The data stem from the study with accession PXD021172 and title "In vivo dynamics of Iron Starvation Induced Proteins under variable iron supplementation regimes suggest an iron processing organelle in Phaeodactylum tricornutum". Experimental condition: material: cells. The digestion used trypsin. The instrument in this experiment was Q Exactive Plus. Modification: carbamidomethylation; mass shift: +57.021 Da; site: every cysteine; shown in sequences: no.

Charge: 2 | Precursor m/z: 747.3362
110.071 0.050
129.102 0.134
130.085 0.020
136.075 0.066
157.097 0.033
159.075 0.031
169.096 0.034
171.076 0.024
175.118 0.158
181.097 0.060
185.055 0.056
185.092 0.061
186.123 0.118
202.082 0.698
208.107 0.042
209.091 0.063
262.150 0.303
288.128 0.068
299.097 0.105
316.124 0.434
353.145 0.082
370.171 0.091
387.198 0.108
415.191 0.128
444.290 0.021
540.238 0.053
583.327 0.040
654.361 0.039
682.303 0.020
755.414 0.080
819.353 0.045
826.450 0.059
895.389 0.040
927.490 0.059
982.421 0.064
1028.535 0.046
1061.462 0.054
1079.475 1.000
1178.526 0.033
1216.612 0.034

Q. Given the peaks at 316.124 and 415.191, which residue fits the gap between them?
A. For a gap of 99.067, the match is valine (V), with residue mass 99.068.

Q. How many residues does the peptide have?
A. Number of residues: 14.

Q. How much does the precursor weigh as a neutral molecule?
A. 1492.658 Da, obtained as 2 × (m/z − 1.00728).

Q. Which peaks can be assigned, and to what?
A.
175.12 → y1 +R
262.15 → y2 +S
895.39 → y8
982.42 → y9 +S
1079.48 → y10 +P
540.24 → y10++
202.08 → b2 +SN
316.12 → b3 +N
415.19 → b4 +V
1061.46 → y10-H2O
185.06 → b2-NH3
299.10 → b3-NH3
288.13 → a3
387.20 → a4
157.10 → internal PS-CO
159.08 → internal GT
185.09 → internal PS

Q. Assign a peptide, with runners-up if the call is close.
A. SNNVPSGTCVTDSR (prob. 99%)

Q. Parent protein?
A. Argonaute-like protein (C7SYH2), residues 1063 to 1076; it is shared, with other genes numbering 1.